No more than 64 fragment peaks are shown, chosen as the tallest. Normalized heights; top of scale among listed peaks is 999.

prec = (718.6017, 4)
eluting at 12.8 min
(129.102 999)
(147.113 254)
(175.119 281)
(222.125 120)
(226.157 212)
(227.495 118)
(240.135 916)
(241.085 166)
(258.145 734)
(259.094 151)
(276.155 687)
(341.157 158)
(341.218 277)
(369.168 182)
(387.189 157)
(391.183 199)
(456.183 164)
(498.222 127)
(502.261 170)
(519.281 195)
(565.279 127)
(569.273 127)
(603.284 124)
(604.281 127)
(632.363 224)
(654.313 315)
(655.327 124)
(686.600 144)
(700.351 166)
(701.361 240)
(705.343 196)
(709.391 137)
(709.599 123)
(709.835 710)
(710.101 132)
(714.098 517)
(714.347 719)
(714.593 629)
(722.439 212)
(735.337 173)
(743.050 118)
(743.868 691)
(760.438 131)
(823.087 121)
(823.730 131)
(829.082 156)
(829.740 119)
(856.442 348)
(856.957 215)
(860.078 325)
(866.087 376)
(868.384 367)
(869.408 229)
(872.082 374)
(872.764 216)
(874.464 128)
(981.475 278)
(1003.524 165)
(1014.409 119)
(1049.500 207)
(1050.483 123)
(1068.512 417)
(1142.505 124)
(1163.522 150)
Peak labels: 147.113 = y1 | 276.155 = y2 | 391.183 = y3 | 519.281 = y4 | 632.363 = y5 | 874.464 = y7 | 1003.524 = y8 | 502.261 = y8(2+) | 743.868 = y13(2+) | 856.442 = y15(2+) | 743.050 = y19(3+) | 829.082 = y21(3+) | 872.082 = y22(3+) | 654.313 = y22(4+) | 258.145 = b2 | 387.189 = b3 | 866.087 = b22(3+) | 129.102 = y1-H2O | 240.135 = b2-H2O | 498.222 = b4-H2O | 1014.409 = b8-H2O | 1142.505 = b9-H2O | 714.098 = prec-H2O(4+) | 714.347 = prec-NH3(4+) | 226.157 = int(KP) | 241.085 = int(EE-H2O) | 259.094 = int(EE) | 714.593 = prec-NH3(4+) isotope
Ranked matches:
1. EKEEEEEEKPKPGSIEENQLKDEK [99%]
Modifications: none | Chemical formula: C120H195N31O50 | Share of listed intensity explained: 58% | Cleavages seen: 12 of 23 | Observed mass: 2870.378 Da | Order not fixed by the main ion series: E1-K2, E6-K9, P10-K11, P12-E16, N18-Q19

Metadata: Species sampled: Bos taurus. Recorded for this sample: strain: Holstein; material: rumen epithelium. Proteins were cut into peptides with trypsin. Acquired on Q Exactive HF with HCD.